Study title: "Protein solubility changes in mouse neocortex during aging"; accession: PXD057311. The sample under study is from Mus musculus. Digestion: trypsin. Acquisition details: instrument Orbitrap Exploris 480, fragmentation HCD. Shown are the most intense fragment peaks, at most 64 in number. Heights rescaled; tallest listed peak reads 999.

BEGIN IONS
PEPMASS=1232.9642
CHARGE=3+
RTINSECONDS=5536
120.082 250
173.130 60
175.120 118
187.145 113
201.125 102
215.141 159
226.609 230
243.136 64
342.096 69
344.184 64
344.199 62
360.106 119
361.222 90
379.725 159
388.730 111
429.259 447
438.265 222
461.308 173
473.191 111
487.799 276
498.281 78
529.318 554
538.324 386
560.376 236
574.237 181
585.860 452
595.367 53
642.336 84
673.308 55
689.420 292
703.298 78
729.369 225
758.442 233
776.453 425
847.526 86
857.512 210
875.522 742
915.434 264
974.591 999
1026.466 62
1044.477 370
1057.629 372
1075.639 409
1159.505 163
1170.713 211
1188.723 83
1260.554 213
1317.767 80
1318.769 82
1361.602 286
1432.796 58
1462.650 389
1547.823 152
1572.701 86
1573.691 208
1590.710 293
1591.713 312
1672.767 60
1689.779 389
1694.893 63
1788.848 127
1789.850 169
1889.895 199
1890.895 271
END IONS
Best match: [TMTpro]-GVVESVVTIEDDFITVVQTTTDEGESGSHSVR
Confidence in the match: 99%
Modified residues: a TMTpro tag on the N-terminus | Elemental formula: C151[13C]7H255N39[15N]2O60 | Mass error: +10.0 ppm | Intensity explained: 77% | Bonds covered: 27 of 31 | Protein's organism: Mus musculus | Residues the ladder does not order: G1-V2, G24-E25, G27-S28, S30-V31
Matched peaks: immonium F (120.082) | int(VT-CO) (173.130) | y1 (175.120) | int(TI-CO) (187.145) | int(VT) (201.125) | int(TI) (215.141) | int(IE) (243.136) | int(EDD-H2O) (342.096) | int(TIE) (344.184) | y3-NH3 (344.199) | int(EDD) (360.106) | y3 (361.222) | b2 (461.308) | int(IEDD) (473.191) | y4 (498.281) | b3 (560.376) | y6 (642.336) | b4 (689.420) | y7 (729.369) | b5-H2O (758.442) | b5 (776.453) | a6 (847.526) | b6-H2O (857.512) | b6 (875.522) | y9 (915.434) | b7 (974.591) | y10-H2O (1026.466) | y10 (1044.477) | b8-H2O (1057.629) | b8 (1075.639) | y11 (1159.505) | b9-H2O (1170.713) | b9 (1188.723) | y12 (1260.554) | b10 (1317.767) | b10 M+1 (1318.769) | y13 (1361.602) | b11 (1432.796) | y14 (1462.650) | b12 (1547.823) | y15-H2O (1572.701) | y15-NH3 (1573.691) | y15 (1590.710) | y15 M+1 (1591.713) | y16-NH3 (1672.767) | y16 (1689.779) | b13 (1694.893) | y17 (1788.848) | y17 M+1 (1789.850) | y18 (1889.895) | y18 M+1 (1890.895)